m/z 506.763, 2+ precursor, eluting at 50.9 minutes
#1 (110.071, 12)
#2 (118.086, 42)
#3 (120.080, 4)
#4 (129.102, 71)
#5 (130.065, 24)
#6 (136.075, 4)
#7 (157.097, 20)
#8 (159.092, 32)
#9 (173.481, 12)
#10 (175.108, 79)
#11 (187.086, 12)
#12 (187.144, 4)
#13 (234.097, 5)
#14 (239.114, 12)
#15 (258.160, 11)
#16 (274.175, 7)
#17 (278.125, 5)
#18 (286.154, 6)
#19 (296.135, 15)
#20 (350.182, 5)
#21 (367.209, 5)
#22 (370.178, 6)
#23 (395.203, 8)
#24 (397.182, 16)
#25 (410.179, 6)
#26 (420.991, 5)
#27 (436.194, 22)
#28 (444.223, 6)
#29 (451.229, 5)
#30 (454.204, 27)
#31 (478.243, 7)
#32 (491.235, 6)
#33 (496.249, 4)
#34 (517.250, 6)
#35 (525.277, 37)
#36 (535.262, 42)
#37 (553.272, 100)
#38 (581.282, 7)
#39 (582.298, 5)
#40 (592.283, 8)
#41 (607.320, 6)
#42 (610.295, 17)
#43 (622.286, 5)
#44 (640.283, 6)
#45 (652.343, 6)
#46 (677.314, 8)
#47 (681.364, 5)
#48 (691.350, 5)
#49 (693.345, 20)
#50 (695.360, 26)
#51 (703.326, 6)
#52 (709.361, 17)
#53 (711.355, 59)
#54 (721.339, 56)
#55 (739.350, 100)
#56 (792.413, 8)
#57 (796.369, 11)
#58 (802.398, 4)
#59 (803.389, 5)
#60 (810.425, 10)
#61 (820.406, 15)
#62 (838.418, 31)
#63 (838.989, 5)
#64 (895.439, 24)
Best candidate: GTHTGVWVGV (near certain, 99%)
PTMs: none
Molecular formula: C46H69N13O13
Share of listed intensity explained: 69%
Backbone bonds with an ion: 7 of 9
Protein match: Fatty acid synthase (FASN, P49327)
Taxon: Homo sapiens
Peak assignments:
118.09	y1
175.11	y2
274.18	y3
296.14	b3
397.18	b4
454.20	b5
553.27	b6
739.35	b7
370.18	b7++
838.42	b8
895.44	b9
157.10	y2-H2O
278.13	b3-H2O
436.19	b5-H2O
535.26	b6-H2O
721.34	b7-H2O
820.41	b8-H2O
525.28	a6
711.36	a7
810.43	a8
239.11	int. TH
258.16	int. VW-CO
286.15	int. VW
395.20	int. HTGV
444.22	int. TGVW
110.07	imm H
159.09	imm W

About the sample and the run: Sampled organism(s): Homo sapiens. Experimental condition: run type: fraction series; strain: SK-N-MC expressing HLA-A*02:01; material: cells; health: Ewing sarcoma; treatment: untreated; extract: HLA class I peptides (bb7.2 immunoprecipitation); fraction: 10. Was there a digestion step? No, the peptides were measured without protease treatment. Instrument of acquisition: Orbitrap Fusion.